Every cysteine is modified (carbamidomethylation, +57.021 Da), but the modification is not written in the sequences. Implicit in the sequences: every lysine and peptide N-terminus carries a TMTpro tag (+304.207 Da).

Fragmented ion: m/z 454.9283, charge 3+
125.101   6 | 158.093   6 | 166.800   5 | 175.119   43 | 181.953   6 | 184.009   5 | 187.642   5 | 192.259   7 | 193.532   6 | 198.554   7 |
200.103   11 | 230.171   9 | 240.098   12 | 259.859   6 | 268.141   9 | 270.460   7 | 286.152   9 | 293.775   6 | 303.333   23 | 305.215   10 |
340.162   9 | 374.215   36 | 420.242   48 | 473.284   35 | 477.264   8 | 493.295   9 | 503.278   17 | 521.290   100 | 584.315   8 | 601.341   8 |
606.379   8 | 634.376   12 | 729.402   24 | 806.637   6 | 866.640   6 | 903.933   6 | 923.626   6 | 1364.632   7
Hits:
- DTIQQVAQR: 99%
Monoisotopic mass: 1361.7588 Da; Share of listed intensity explained: 70%; Bonds covered: 7 of 8; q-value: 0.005; From protein: Oxidation resistance protein 1 (Oxr1, Q4V8B0); Taxon: Rattus norvegicus
Fragment assignments: 158.09 is y_1-NH3, 175.12 is y_1, 200.10 is internal-AQ, 286.15 is y_2-NH3, 305.22 is whole tag, 374.22 is y_3, 420.24 is b_1, 473.28 is y_4, 493.30 is a_2, 503.28 is b_2-H2O, 521.29 is b_2, 584.32 is y_5-NH3, 601.34 is y_5, 606.38 is a_3, 634.38 is b_3, 729.40 is y_6

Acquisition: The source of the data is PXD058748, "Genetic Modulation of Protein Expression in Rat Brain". The material is from Rattus norvegicus. Experimental condition: material: whole brain. Digestion of the proteins employed trypsin. Spectra were recorded on Orbitrap Fusion using HCD fragmentation.